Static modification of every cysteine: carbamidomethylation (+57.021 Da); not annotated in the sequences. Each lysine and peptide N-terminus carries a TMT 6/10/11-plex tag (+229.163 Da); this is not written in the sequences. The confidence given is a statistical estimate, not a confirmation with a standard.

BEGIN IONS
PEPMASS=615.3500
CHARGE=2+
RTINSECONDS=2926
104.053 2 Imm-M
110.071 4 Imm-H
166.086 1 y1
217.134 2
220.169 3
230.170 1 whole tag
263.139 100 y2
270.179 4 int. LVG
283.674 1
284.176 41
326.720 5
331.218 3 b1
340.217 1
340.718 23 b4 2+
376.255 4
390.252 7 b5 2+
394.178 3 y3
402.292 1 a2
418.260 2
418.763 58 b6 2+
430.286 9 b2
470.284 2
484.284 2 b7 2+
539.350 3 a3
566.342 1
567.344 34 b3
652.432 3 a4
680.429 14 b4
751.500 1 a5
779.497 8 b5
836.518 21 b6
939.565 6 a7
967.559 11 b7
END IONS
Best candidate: TVHLVGMPF - 99%
Modifications: only the fixed ones; Formula: C55[13C]4H93N12[15N]O13S; Mass error: +1.1 ppm; Matched intensity: 84%; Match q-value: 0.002; Source protein: Formate dehydrogenase-N subunit alpha (fdnG, A0ABX6NIA5); Position in protein: 957-965; Protein's organism: Oceanidesulfovibrio marinus; Observed mass: 1228.685 Da; Peptide ends: one end was not made by the enzyme

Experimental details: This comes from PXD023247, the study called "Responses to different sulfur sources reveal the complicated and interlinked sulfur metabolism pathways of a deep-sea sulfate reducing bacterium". Taxon: Oceanidesulfovibrio marinus. Sample details: run type: fraction series; strain: CS1; material: cells. The proteins were cleaved with trypsin. Peptides were fragmented with HCD and the spectra were recorded on Q Exactive Plus.